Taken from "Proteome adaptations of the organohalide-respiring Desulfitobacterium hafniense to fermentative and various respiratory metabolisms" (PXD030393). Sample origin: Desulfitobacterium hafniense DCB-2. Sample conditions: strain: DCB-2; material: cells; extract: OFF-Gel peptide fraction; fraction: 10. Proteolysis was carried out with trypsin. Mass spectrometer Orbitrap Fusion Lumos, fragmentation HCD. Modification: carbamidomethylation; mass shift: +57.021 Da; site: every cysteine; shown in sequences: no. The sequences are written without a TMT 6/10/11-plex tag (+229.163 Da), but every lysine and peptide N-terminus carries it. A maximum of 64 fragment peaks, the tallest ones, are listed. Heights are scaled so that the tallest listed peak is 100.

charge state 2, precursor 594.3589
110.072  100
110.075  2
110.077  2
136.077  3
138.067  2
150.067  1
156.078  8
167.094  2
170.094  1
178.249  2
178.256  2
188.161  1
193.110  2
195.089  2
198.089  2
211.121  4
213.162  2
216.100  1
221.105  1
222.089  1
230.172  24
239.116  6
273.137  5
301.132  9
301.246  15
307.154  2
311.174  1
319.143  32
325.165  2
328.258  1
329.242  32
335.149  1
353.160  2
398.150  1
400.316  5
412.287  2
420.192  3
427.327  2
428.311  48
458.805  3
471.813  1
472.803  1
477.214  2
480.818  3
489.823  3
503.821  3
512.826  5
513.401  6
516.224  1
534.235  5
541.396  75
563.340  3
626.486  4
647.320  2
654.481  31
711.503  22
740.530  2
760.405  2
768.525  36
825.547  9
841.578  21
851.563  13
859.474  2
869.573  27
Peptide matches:
1. VVLIGGTHY (high)
Elemental formula: C53[13C]4H91N12[15N]O14
Calculated monoisotopic mass: 1186.6913 Da
Precursor error: +10.1 ppm
Protein's organism: Desulfitobacterium hafniense
Order taken from the database: none
Assigned peaks:
mz,ion
319.143,y(2)
420.192,y(3)
477.214,y(4)
534.235,y(5)
647.320,y(6)
760.405,y(7)
859.474,y(8)
329.242,b(1)
428.311,b(2)
541.396,b(3)
654.481,b(4)
711.503,b(5)
768.525,b(6)
869.573,b(7)
503.821,b(8)^2+
301.132,y(2)-H2O
516.224,y(5)-H2O
851.563,b(7)-H2O
301.246,a(1)
400.316,a(2)
513.401,a(3)
626.486,a(4)
740.530,a(6)
841.578,a(7)
198.089,internal GGT-H2O
211.121,internal TH-CO
213.162,internal VL
216.100,internal GGT
221.105,internal TH-H2O
239.116,internal TH
353.160,internal GGTH
110.072,imm H
136.077,imm Y
230.172,tag ion